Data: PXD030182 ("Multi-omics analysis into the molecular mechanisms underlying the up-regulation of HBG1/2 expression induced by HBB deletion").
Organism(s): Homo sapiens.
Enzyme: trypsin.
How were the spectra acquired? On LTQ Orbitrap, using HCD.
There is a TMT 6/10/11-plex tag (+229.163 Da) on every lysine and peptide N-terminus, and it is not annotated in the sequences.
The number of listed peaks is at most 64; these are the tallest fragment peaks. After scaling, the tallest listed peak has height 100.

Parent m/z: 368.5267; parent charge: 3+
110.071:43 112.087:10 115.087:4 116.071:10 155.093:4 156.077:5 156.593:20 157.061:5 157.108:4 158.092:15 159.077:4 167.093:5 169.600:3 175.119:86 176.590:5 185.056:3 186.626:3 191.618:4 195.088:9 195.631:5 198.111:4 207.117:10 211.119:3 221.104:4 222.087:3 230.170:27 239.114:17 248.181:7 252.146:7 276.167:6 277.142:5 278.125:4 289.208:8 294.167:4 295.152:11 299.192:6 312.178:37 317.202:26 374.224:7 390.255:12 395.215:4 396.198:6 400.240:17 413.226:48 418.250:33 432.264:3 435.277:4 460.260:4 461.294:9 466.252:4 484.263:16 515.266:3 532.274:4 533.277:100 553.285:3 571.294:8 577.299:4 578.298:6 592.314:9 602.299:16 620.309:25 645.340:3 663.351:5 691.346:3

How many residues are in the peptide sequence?
Length: 8 residues.

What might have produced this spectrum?
1. STDSATHR (near certain)

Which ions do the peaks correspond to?
110.071 immonium H
112.087 immonium R-NH3
156.593 y2^2+
157.108 y1-H2O
158.092 y1-NH3
159.077 internal SA
175.119 y1
198.111 y3-H2O^2+
207.117 y3^2+
211.119 internal TH-CO
221.104 internal TH-H2O
230.170 whole tag
239.114 internal TH
289.208 a1
294.167 y2-H2O
295.152 y2-NH3
312.178 y2
317.202 b1
390.255 a2
395.215 y3-H2O
396.198 y3-NH3
400.240 b2-H2O
413.226 y3
418.250 b2
466.252 y4-H2O
484.263 y4
515.266 b3-H2O
533.277 b3
553.285 y5-H2O
571.294 y5
592.314 a4
602.299 b4-H2O
620.309 b4
663.351 a5
691.346 b5

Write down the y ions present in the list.
y1, y2, y3, y4 and y5.

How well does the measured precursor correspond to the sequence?
Against the calculated m/z of 368.5263, the error is +1.2 ppm.